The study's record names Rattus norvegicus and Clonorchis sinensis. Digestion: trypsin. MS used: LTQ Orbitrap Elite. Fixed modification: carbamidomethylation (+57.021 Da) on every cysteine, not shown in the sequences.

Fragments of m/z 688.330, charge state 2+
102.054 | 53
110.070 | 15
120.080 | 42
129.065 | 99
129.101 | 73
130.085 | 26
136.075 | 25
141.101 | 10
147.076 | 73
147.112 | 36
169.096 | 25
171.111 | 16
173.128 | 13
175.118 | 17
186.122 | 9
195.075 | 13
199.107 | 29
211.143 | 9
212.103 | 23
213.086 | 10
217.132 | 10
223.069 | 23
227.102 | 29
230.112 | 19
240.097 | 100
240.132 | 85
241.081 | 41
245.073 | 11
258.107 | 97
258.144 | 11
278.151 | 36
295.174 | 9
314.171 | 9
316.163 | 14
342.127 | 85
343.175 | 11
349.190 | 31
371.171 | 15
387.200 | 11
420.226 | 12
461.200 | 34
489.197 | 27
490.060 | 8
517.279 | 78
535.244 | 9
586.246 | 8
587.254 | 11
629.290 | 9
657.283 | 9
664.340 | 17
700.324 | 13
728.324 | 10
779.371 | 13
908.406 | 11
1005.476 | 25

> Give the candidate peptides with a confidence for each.
1. EQLPEDFPAAMK | 99%

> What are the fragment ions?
{"102.05": "a1", "120.08": "F immonium", "129.10": "y1-H2O", "130.09": "y1-NH3", "141.10": "internal PA-CO", "147.11": "y1", "169.10": "internal PA", "199.11": "internal PE-CO", "211.14": "internal LP", "227.10": "internal PE", "230.11": "a2", "240.10": "b2-H2O", "240.13": "internal PAA", "241.08": "b2-NH3", "245.07": "internal ED", "258.11": "b2", "278.15": "y2", "316.16": "internal FPA", "342.13": "internal PED", "349.19": "y3", "371.17": "internal PAAM", "387.20": "internal FPAA", "420.23": "y4", "489.20": "internal PEDF", "517.28": "y5", "586.25": "internal PEDFP", "657.28": "internal PEDFPA", "664.34": "y6", "779.37": "y7", "908.41": "y8", "1005.48": "y9"}

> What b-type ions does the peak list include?
b2.